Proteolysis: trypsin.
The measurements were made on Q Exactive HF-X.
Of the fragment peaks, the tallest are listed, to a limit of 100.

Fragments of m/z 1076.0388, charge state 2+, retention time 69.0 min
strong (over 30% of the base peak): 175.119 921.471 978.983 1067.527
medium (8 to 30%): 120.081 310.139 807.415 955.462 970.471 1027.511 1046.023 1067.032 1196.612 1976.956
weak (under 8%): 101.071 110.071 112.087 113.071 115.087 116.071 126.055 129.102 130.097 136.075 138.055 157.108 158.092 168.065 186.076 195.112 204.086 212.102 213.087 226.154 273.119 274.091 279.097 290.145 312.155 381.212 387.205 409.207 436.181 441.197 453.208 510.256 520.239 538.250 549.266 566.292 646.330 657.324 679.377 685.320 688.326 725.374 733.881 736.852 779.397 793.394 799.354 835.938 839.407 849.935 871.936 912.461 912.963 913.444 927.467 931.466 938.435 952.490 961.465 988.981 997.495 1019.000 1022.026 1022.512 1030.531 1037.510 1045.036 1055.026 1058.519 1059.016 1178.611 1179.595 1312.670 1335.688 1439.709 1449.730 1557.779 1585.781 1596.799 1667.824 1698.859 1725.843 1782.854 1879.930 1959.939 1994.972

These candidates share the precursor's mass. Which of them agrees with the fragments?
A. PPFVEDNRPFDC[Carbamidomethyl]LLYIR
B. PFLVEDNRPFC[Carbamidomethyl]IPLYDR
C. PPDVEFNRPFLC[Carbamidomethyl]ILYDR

C, i.e. PPDVEFNRPFLC[Carbamidomethyl]ILYDR. Matched b and y ions stand at 12 for A, 13 for B and 30 for C.

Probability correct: 0.99
Peak annotations:
112.087 R-NH3 immonium
120.081 F immonium
136.075 Y immonium
157.108 y1-H2O
158.092 y1-NH3
175.119 y1
195.112 b2
213.087 PD internal
273.119 y2-NH3
279.097 YD internal
290.145 y2
310.139 b3
312.155 PDV internal
381.212 a4
387.205 LC[Carbamidomethyl]I internal
409.207 b4
436.181 y3-NH3
441.197 PDVE internal
453.208 y3
510.256 a5
520.239 b5-H2O
538.250 b5
549.266 y4-NH3
566.292 y4
657.324 a6
679.377 y5
685.320 b6
725.374 y11-NH3^2
733.881 y11^2
736.852 b12^2
793.394 b13^2
799.354 b7
807.415 y12^2
839.407 y6
849.935 b14^2
871.936 y13^2
912.461 y14-H2O^2
912.963 y14-NH3^2
921.471 y14^2
927.467 a8
931.466 b15^2
938.435 b8-NH3
952.490 y7
955.462 b8
970.471 y15-NH3^2
978.983 y15^2
988.981 b16^2
1019.000 y16-NH3^2
1027.511 y16^2
1067.032 p-H2O^2
1067.527 p-NH3^2
1178.611 y9-H2O
1179.595 y9-NH3
1196.612 y9
1312.670 b11
1335.688 y10-NH3
1449.730 y11-NH3
1557.779 a13
1585.781 b13
1596.799 y12-NH3
1698.859 b14
1725.843 y13-NH3
1959.939 b16-NH3
1976.956 b16